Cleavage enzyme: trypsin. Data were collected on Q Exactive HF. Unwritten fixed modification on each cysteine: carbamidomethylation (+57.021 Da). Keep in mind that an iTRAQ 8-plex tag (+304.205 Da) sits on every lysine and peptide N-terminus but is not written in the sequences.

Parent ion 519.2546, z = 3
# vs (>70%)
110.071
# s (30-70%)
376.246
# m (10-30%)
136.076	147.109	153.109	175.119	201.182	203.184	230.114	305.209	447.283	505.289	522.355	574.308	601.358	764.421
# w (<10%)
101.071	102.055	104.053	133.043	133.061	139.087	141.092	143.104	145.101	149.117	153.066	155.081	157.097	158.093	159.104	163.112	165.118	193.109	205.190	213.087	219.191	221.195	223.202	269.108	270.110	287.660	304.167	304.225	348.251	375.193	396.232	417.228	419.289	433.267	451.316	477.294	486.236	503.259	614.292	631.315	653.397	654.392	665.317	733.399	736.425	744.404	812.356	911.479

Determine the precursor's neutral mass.
The neutral mass is 1554.742 Da, from (m/z − 1.00728) × 3.

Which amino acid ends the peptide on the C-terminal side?
Arginine (R).

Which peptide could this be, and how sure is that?
* AECM(ox)LQQAER (prob. 0.99)

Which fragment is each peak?
immonium Q: 101.071
immonium E: 102.055
immonium M: 104.053
immonium C(cam): 133.043
y1-NH3: 158.093
y1: 175.119
y2: 304.167
a1: 348.251
y3: 375.193
b1: 376.246
a2: 477.294
y4-NH3: 486.236
y4: 503.259
b2: 505.289
y5-NH3: 614.292
y5: 631.315
b3: 665.317
y6: 744.404
b4: 812.356

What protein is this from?
Lymphocyte cytosolic protein 1 (A0A8C2SEY5), residues 412 to 421 (other genes whose proteins hold it: 5).

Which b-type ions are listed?
b1, b2, b3 and b4.